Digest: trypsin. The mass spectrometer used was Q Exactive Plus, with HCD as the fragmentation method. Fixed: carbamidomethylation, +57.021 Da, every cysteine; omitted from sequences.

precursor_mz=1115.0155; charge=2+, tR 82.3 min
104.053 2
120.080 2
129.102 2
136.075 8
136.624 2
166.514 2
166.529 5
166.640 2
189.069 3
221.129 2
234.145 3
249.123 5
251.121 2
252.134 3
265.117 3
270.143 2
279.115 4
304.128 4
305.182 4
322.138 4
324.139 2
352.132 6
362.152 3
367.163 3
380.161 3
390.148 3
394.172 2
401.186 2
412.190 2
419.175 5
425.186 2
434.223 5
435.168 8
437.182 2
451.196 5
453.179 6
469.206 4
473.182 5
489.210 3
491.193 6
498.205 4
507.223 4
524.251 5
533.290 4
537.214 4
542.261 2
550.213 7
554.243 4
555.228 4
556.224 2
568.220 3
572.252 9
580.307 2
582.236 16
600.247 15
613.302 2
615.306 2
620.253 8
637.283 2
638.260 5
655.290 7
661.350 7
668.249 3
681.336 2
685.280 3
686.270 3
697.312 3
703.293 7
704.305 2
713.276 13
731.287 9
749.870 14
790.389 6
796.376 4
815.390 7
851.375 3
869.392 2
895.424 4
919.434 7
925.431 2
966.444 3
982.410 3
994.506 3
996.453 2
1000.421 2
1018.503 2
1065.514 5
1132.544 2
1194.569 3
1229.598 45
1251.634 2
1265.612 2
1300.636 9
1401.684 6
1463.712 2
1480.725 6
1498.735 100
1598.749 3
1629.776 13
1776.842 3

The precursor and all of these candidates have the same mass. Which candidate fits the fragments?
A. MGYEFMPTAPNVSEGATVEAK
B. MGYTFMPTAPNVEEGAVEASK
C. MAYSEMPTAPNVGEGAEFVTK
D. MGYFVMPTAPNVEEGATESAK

The answer is B.

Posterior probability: 99%
Fragment annotation:
immonium M: 104.05
immonium F: 120.08
y1-H2O: 129.10
immonium Y: 136.08
b2: 189.07
int(TF-CO): 221.13
y2: 234.15
int(TF): 249.12
int(FM-CO): 251.12
int(PTA-H2O): 252.13
int(YT): 265.12
int(PTA): 270.14
int(FM): 279.12
int(GYT-H2O): 304.13
y3: 305.18
int(GYT): 322.14
a3: 324.14
b3: 352.13
int(TFM-H2O): 362.15
int(TFM): 380.16
int(MPTA): 401.19
a4: 425.19
y4: 434.22
b4-H2O: 435.17
b4: 453.18
int(GYTF): 469.21
y5: 533.29
a5: 572.25
int(PTAPNV): 580.31
b5-H2O: 582.24
b5: 600.25
y12(2+): 615.31
y7: 661.35
a6: 703.29
b6-H2O: 713.28
b6: 731.29
y15(2+): 749.87
y8: 790.39
y16(2+): 815.39
y9: 919.43
b9-H2O: 982.41
b9: 1000.42
y10: 1018.50
y11: 1132.54
y12: 1229.60
y13: 1300.64
y14: 1401.68
y15-H2O: 1480.73
y15: 1498.74
y16: 1629.78
y17: 1776.84